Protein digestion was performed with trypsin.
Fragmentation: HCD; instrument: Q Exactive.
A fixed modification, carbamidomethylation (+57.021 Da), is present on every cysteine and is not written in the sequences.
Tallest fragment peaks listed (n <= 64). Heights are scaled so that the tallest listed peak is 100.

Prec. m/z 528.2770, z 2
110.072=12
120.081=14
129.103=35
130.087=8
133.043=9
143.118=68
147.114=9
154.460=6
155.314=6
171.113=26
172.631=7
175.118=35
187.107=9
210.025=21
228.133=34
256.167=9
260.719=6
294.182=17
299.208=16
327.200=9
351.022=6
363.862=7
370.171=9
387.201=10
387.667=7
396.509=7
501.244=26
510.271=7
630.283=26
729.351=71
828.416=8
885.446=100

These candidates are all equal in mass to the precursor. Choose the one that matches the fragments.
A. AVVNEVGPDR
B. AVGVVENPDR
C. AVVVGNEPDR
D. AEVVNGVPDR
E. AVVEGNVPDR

B, sequence AVGVVENPDR.

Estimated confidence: 0.99
Fragment assignments: 175.118 [y1], 387.201 [y3], 501.244 [y4], 630.283 [y5], 729.351 [y6], 828.416 [y7], 885.446 [y8], 171.113 [b2], 228.133 [b3], 327.200 [b4], 370.171 [y3-NH3], 143.118 [a2], 299.208 [a4], 256.167 [VGV internal]